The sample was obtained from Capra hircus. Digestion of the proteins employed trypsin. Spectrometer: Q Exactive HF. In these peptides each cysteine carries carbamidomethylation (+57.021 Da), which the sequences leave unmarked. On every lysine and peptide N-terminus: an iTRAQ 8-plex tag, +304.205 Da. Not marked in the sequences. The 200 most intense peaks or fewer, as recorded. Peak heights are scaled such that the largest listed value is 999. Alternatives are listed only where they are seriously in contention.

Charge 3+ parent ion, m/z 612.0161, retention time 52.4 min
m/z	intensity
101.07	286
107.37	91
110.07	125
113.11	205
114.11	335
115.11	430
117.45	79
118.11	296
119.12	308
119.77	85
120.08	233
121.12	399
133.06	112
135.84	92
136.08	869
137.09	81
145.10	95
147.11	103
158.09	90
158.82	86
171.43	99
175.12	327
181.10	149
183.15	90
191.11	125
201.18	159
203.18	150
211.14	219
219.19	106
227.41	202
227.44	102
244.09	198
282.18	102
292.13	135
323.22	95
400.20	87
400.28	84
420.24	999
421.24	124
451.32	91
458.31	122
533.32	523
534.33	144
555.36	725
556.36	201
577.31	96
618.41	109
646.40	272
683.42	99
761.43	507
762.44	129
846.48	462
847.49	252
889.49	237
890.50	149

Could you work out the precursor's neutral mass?
1833.026 Da, the result of (m/z minus 1.00728) times 3.

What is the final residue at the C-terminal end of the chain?
Arginine (R).

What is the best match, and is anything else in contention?
DILDQVYQPLAVR
ID confidence: confident

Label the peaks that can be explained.
420.24 [b1] | 136.08 [imm Y] | 555.36 [y5] | 533.32 [b2] | 761.43 [b4] | 846.48 [y7] | 115.11 [reporter ion] | 121.12 [reporter ion] | 114.11 [reporter ion] | 175.12 [y1] | 119.12 [reporter ion] | 118.11 [reporter ion] | 101.07 [imm Q] | 646.40 [b3] | 847.49 [y7 iso1] | 889.49 [b5] | 211.14 [internal PL] | 113.11 [reporter ion] | 556.36 [y5 iso1] | 244.09 [internal DQ] | 890.50 [b5 iso1] | 292.13 [internal YQ] | 421.24 [b1 iso1] | 458.31 [y4] | 618.41 [a3] | 282.18 [internal PLA] | 683.42 [y6] | 183.15 [internal PL-28] | 158.09 [y1-17]

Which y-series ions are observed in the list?
y1, y4, y5, y6 and y7.

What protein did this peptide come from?
RNA polymerase II assembly factor Rtp1 C-terminal domain-containing protein (A0A8C2RWQ1), residues 339 to 351 (not unique: other genes encoding it, 2).

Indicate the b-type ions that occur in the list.
b1, b2, b3, b4 and b5.

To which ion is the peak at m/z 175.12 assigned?
At m/z 175.12 the ion is y1, which denotes the last residue (R), charge 1+.